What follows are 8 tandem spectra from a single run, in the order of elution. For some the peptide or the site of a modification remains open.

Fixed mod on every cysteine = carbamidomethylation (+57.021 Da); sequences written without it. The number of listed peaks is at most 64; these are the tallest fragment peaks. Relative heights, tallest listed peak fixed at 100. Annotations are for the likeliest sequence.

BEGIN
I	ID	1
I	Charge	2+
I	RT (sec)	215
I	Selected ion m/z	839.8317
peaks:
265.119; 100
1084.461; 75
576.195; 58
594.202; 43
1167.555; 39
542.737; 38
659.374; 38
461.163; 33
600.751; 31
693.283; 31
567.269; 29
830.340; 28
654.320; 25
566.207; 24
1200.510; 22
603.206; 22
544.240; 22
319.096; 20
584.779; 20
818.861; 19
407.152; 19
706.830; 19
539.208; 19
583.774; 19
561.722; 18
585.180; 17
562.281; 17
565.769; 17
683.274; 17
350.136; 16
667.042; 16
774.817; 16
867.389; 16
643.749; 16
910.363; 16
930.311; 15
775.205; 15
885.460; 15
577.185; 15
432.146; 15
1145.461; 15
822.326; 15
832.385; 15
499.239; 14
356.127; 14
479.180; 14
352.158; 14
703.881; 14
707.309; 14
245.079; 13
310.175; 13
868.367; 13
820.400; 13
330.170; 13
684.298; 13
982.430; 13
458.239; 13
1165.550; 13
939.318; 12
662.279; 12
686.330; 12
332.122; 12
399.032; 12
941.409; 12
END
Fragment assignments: 265.119 a2, 310.175 y2, 332.122 b3-H2O, 350.136 b3, 461.163 b4-H2O, 479.180 b4, 542.737 y9^2, 567.269 y4, 576.195 b5-H2O, 594.202 b5, 654.320 y5, 693.283 y12^2, 774.817 y13^2, 830.340 precursor-H2O^2, 1084.461 y9
Best hit: EYGEDPGM[Oxidation]ESEQYK via the M+1 peak, probability 80%; or EYGEDP[Oxidation]GMESEQYK via the M+1 peak, probability 20%
Protein's organism: Acetivibrio thermocellus | Measured neutral mass: 1677.649 Da (M+1 peak)

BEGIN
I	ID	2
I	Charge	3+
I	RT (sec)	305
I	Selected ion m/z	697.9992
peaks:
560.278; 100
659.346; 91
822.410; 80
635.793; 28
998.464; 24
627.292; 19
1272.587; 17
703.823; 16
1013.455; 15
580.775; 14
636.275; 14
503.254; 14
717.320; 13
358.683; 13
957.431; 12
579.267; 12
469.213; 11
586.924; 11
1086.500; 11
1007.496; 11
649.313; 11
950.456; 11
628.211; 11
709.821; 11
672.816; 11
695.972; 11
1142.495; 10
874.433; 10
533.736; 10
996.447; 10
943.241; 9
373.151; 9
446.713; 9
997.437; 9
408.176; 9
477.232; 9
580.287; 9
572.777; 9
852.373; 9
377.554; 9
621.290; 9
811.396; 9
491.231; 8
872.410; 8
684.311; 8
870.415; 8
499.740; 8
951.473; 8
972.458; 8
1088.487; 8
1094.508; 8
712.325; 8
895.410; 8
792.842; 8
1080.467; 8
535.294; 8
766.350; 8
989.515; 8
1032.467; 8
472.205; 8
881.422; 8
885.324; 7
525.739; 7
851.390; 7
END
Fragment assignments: 503.254 y5, 560.278 y6, 635.793 b11^2, 659.346 y7, 717.320 b12^2, 822.410 y8, 851.390 b8-H2O, 852.373 b8-NH3, 950.456 y9, 1142.495 b10
Best hit: NAHSATTWSWQYVGGAEAR, probability 40%
Measured neutral mass: 2090.976 Da

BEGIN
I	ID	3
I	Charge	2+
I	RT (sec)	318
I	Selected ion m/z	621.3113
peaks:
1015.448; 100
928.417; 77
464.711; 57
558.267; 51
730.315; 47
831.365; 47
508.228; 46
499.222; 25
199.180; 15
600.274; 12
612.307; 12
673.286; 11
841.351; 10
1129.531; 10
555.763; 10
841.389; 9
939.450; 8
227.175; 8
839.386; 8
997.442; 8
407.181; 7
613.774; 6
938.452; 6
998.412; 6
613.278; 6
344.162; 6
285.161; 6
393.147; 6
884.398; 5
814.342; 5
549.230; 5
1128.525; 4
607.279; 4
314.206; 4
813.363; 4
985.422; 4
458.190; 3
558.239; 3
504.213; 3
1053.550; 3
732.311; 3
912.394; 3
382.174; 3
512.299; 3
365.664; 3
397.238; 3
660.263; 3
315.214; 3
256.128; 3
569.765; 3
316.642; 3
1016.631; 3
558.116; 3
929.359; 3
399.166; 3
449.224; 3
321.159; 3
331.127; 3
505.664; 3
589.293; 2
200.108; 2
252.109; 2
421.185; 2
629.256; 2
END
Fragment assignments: 199.180 a2, 227.175 b2, 256.128 PTG internal, 314.206 b3, 321.159 y2-NH3, 331.127 TGDG internal, 365.664 y6^2, 407.181 y7-H2O^2, 464.711 y8^2, 499.222 y9-H2O^2, 508.228 y9^2, 555.763 y10-H2O^2, 558.267 y4, 612.307 precursor-H2O^2, 673.286 y5, 730.315 y6, 814.342 y7-NH3, 831.365 y7, 928.417 y8, 997.442 y9-H2O, 998.412 y9-NH3, 1015.448 y9, 1128.525 y10
Best hit: IISPTGDGYYR, probability 99%
Modifications: none | Bonds covered: 7 of 10 | Protein's organism: Acetivibrio thermocellus | Measured neutral mass: 1240.608 Da | Order not fixed by the main ion series: G8-R11

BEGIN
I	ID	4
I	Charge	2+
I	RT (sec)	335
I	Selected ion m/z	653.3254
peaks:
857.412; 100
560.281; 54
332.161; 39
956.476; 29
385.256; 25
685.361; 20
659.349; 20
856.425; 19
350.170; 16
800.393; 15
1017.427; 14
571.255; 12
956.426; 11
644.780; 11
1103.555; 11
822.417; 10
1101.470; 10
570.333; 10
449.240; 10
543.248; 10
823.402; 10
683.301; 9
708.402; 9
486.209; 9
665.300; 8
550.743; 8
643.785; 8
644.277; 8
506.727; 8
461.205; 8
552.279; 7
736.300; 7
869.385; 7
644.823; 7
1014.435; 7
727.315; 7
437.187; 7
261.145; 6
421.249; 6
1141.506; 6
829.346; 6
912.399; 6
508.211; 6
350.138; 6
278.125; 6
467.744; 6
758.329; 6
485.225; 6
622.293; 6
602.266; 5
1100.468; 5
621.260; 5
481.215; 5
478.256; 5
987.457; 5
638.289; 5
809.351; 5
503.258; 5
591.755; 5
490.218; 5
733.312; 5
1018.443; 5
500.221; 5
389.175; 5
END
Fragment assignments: 332.161 b3-H2O, 350.170 b3, 385.256 y3, 449.240 b4, 552.279 y10^2, 570.333 y5, 644.823 precursor-NH3^2, 685.361 y6, 800.393 y7, 857.412 y8, 956.476 y9, 1018.443 b10, 1103.555 y10
Best hit: TTFVGDN[Deamidated]GQPLR, probability 98%
Modifications: deamidation on N7 | Bonds covered: 8 of 11 | Protein's organism: Acetivibrio thermocellus | Measured neutral mass: 1304.636 Da | Order not fixed by the main ion series: G8-Q9, L11-R12

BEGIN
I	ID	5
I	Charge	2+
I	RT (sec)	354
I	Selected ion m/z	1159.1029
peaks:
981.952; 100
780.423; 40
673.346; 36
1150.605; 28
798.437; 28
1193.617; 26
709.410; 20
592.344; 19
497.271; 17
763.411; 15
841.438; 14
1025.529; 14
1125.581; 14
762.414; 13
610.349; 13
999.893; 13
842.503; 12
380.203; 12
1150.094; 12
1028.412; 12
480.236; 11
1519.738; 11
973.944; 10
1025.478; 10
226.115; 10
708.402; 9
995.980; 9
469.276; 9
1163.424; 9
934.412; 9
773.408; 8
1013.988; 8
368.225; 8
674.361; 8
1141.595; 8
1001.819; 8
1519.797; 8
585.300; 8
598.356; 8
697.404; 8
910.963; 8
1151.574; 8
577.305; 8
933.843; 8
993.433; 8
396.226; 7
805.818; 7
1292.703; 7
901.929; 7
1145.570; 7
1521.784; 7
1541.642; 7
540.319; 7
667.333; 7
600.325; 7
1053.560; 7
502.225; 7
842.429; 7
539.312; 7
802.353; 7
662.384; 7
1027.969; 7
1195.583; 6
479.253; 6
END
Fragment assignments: 396.226 b4, 469.276 a5, 479.253 b5-H2O, 480.236 b5-NH3, 497.271 b5, 592.344 b6-H2O, 610.349 b6, 673.346 y6, 780.423 b8-H2O, 798.437 b8, 841.438 y8, 910.963 y19^2, 1025.529 y10, 1053.560 b11, 1150.094 precursor-H2O^2, 1150.605 precursor-NH3^2, 1193.617 y12, 1292.703 b14, 1519.797 y16
Best hit: APQVTLSTPSAAPAPSPAPAQETK, probability 90%
Modifications: none | Bonds covered: 9 of 23 | Protein's organism: Acetivibrio thermocellus | Measured neutral mass: 2316.191 Da | Order not fixed by the main ion series: A1-V4, S7-T8, P9-A11, P13-A14, P15-S16, P17-A18, P19-K24

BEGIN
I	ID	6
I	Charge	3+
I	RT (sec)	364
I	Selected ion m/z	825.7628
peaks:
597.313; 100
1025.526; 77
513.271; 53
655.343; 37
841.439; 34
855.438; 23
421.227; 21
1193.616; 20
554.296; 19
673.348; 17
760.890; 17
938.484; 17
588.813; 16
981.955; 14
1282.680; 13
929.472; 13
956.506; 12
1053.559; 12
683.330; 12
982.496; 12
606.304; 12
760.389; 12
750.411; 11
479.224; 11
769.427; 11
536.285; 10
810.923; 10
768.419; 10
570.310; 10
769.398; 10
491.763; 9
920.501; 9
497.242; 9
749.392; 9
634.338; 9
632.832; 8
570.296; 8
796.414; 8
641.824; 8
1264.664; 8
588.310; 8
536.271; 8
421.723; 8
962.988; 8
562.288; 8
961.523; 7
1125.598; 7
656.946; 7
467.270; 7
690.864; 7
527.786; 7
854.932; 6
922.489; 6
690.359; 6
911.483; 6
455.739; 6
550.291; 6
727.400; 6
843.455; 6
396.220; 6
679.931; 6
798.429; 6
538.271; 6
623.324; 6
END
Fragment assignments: 421.227 y8^2, 455.739 y9-H2O^2, 513.271 y10^2, 536.285 b6-H2O, 554.296 b6, 588.310 y12-H2O^2, 597.313 y12^2, 632.832 y13^2, 655.343 b7, 673.348 y6, 749.392 y23^3, 750.411 b8-H2O, 760.389 y16^2, 760.890 y16^2 iso1, 768.419 b8, 810.923 y17^2, 841.439 y8, 938.484 b10-H2O, 956.506 b10, 1025.526 y10, 1053.559 b11, 1193.616 y12, 1264.664 y13, 1282.680 b14
Best hit: ASAPQVTLSTPSAAPAPSPAPAQETK, probability 90%
Modifications: none | Bonds covered: 12 of 25 | Protein's organism: Acetivibrio thermocellus | Measured neutral mass: 2474.267 Da | Order not fixed by the main ion series: A1-A3, P4-V6, S12-A13, P15-A16, P17-S18, P19-A20, P21-K26

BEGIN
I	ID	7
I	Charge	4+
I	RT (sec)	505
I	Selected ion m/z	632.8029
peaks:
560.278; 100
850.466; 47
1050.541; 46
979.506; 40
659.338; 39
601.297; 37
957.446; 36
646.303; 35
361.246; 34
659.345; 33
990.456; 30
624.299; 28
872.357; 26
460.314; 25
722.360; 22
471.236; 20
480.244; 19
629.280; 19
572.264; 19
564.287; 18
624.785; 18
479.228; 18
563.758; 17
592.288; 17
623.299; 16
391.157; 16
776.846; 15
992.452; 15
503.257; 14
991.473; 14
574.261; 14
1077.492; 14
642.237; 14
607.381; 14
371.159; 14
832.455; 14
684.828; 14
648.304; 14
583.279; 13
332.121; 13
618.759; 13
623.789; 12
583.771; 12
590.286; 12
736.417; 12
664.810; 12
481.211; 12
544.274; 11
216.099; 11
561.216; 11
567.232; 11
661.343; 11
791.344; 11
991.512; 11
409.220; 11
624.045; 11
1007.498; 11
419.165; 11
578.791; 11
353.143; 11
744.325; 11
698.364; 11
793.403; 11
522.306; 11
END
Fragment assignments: no assignments
Best hit: not identified
Measured neutral mass: 2527.182 Da

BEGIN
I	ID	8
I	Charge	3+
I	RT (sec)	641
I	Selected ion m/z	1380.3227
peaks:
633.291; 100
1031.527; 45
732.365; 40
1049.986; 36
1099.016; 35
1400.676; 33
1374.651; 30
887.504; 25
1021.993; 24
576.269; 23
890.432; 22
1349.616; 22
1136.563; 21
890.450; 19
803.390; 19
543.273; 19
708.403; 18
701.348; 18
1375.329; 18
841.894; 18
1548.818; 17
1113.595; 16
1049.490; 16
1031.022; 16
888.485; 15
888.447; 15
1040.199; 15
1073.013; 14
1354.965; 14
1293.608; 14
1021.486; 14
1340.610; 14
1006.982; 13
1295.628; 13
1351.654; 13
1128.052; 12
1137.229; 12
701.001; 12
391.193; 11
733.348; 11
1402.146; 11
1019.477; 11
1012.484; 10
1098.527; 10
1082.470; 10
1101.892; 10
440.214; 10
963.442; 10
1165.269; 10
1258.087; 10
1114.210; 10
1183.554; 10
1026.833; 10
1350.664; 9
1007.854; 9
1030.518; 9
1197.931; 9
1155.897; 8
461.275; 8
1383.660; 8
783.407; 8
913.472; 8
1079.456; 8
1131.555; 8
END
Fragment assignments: 543.273 y10^2, 841.894 b16^2, 890.432 b17^2, 963.442 b18-NH3^2, 1012.484 b19-H2O^2, 1021.486 b19^2, 1021.993 b19^2 iso1, 1049.490 y20^2, 1049.986 y20^2 iso1, 1099.016 y21^2, 1374.651 precursor-NH3^3
Best hit: KGSSGEGGLFDYVNDRPYVSSSFM[Oxidation]SVAISRVFGTAM[Dioxidation]SGK, probability 25%
Measured neutral mass: 4137.946 Da

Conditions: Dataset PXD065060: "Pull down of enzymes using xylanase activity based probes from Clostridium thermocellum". The sample under study is from Acetivibrio thermocellus DSM 2360. Experimental condition: strain: DSM 2360; material: secretome; medium: MTC medium with cellobiose. Proteins were proteolysed with trypsin. The mass spectrometer used for acquisition was timsTOF HT.